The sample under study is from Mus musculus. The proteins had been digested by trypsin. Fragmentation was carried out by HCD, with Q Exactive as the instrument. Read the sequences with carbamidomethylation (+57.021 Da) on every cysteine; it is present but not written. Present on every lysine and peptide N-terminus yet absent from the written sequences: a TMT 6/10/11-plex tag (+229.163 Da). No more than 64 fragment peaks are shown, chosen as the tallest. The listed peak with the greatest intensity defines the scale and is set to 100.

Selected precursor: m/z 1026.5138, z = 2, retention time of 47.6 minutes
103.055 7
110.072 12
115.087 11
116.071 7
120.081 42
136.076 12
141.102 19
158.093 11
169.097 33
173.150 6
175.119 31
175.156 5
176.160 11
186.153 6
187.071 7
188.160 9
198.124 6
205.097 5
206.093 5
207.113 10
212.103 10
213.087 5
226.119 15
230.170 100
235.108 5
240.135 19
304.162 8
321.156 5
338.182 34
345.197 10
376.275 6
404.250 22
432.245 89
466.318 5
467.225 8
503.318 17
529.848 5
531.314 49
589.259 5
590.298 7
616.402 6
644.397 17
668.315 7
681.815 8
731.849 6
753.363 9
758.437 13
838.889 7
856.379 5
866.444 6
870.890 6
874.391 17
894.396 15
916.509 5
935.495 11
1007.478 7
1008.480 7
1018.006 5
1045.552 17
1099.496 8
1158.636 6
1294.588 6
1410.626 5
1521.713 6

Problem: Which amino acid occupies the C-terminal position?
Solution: R, that is, arginine.

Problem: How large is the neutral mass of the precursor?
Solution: 2051.013 Da; that is (m/z − 1.00728) times 2.

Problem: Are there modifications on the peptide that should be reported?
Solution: Yes, modified as follows: oxidation on W1.

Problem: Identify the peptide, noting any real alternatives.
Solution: W(+15.99)VLNGTELPNSEEYR, 90%

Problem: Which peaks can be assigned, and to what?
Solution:
136.076 → immonium Y
158.093 → y1-NH3
175.119 → y1
212.103 → int(PN)
230.170 → tag ion
321.156 → y2-NH3
338.182 → y2
404.250 → a1
432.245 → b1
467.225 → y3
503.318 → a2
531.314 → b2
616.402 → a3
644.397 → b3
758.437 → b4
894.396 → y7
916.509 → b6
1007.478 → y8
1008.480 → y8 iso1
1018.006 → parent-NH3²⁺
1045.552 → b7
1158.636 → b8
1294.588 → y11
1521.713 → y13

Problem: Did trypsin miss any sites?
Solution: Missed cleavages: none.

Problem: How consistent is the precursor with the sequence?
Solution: Expected m/z 1026.5154; deviation -1.6 ppm.

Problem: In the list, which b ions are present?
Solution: b1, b2, b3, b4, b6, b7 and b8.